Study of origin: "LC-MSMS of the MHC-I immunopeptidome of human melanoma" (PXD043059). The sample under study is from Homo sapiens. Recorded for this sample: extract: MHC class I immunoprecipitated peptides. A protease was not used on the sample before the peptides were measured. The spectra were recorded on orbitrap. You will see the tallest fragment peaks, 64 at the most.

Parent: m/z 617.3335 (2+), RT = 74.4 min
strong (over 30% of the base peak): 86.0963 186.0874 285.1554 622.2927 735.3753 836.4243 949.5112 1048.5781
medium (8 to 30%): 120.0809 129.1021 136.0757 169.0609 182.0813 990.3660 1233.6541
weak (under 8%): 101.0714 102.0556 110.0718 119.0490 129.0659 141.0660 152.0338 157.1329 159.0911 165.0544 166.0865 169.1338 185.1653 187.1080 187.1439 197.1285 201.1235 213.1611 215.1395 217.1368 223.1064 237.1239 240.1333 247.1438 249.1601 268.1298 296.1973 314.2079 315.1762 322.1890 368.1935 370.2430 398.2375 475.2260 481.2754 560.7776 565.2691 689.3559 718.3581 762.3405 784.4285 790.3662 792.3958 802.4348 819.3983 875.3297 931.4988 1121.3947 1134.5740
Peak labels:
mz,ion
166.09,y1 +F
322.19,y2 +R
565.27,y4 +NE
622.29,y5 +G
735.38,y6 +I
368.19,y6(2+)
836.42,y7 +T
949.51,y8 +I
1048.58,y9 +V
186.09,b2 +GQ
285.16,b3 +V
398.24,b4 +I
718.36,y6-NH3
819.40,y7-NH3
931.50,y8-H2O
169.06,b2-NH3
268.13,b3-NH3
481.28,b5-H2O
370.24,a4
1233.65,precursor
185.17,int. VI-CO
187.14,int. IT-CO
197.13,int. IT-H2O
213.16,int. VI
215.14,int. IT
296.20,int. VIT-H2O
314.21,int. VIT
86.10,imm(L/I)
101.07,imm(Q)
102.06,imm(E)
120.08,imm(F)
Top hit: GQVITIGNERF [firm, 99%]
PTMs: none
Formula: C54H88N16O17
Intensity explained: 81%
Cleavages seen: 8 of 10
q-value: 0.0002
Stretches of unproven order: G1-Q2, N8-E9